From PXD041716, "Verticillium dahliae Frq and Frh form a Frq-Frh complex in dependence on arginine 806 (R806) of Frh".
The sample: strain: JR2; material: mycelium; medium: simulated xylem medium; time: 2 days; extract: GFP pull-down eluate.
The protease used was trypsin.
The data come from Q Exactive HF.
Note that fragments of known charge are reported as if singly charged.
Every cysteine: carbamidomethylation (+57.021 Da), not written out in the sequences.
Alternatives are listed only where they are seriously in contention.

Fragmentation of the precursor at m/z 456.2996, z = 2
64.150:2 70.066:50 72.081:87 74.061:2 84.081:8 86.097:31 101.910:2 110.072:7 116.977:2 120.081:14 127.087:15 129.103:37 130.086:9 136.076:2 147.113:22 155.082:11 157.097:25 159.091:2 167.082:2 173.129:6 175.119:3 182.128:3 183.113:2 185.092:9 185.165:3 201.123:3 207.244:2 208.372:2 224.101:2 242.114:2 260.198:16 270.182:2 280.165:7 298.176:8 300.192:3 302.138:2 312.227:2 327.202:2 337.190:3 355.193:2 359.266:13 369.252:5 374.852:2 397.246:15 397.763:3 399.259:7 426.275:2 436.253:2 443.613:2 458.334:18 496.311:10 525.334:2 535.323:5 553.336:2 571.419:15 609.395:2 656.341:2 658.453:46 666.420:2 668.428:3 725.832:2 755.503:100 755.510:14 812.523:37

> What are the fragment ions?
imm(P) 70.066; imm(V) 72.081; imm(K-NH3) 84.081; imm(L/I) 86.097; int GP-CO 127.087; a2 129.103; y1-NH3 130.086; y1 147.113; int GP 155.082; b2 157.097; int PS-H2O 167.082; int SI-CO 173.129; int SI-H2O 183.113; int PS 185.092; int SI 201.123; int GPS-H2O 224.101; int GPS 242.114; y2 260.198; int PSI-H2O 280.165; int PSI 298.176; int SIV 300.192; int IVV 312.227; y3 359.266; y7-H2O++ 369.252; int PSIV 397.246; y8-H2O++ 397.763; int SIVV 399.259; b5-H2O 436.253; y4 458.334; int PSIVV 496.311; b6-H2O 535.323; b6 553.336; y5 571.419; int PSIVVL 609.395; y6 658.453; y7 755.503; y8 812.523

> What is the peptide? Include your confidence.
1) VGPSIVVLK | 99%

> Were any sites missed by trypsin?
Zero missed sites.

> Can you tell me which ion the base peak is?
The peak at m/z 755.503 is assigned to y7, which represents the last 7 residues (PSIVVLK), charge 1+.